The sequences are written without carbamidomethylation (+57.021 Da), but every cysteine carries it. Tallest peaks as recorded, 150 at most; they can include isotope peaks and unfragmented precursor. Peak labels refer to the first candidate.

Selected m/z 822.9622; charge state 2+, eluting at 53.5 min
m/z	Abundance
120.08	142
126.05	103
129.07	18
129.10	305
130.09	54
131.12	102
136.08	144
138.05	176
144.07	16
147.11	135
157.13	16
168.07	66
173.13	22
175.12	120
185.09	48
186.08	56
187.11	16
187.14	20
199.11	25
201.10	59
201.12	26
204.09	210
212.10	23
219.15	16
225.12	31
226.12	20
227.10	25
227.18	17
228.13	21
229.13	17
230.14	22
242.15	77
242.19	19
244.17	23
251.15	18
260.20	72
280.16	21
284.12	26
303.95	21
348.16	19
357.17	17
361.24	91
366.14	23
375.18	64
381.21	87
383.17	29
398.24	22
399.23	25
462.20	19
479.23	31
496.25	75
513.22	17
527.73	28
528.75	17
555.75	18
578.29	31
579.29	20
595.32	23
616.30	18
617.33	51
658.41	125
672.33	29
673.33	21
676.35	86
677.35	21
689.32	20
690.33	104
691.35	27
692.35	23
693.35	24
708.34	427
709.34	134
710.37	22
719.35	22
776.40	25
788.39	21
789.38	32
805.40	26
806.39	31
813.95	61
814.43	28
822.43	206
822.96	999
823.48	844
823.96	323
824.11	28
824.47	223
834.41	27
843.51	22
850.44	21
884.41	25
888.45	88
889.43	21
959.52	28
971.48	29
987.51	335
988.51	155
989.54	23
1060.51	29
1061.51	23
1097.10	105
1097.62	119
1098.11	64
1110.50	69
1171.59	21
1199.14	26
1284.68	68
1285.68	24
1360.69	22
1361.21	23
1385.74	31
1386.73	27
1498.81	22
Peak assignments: 147.11 (y1), 260.20 (y2), 361.24 (y3), 658.41 (y6), 789.38 (b7), 888.45 (b8), 987.51 (b9), 1171.59 (b11), 1284.68 (b12), 1385.74 (b13), 1498.81 (b14), 129.10 (y1-18), 130.09 (y1-17), 242.19 (y2-18), 1097.62 (y10-17), 959.52 (a9), 813.95 (precursor-18^2+), 822.96 (precursor^2+), 399.23 (int. PSIT), 988.51 (b9 isotope), 1285.68 (b12 isotope)
Proposed sequence: SSLRSEEVVPSITLK
Assignment confidence: confident
Other possibilities: n/a
Molecular formula: C71H125N19O25 | Precursor mass error: +0.3 ppm | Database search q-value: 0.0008 | Protein: Tripeptidyl-peptidase 2 (100122357, A0A7M7IQV3) | Residues: 786-800 | Organism: Nasonia vitripennis

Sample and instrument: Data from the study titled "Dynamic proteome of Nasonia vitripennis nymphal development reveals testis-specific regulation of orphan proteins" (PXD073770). The origin of the sample is Nasonia vitripennis. Proteolysis: trypsin. The measurements were made on Q Exactive HF.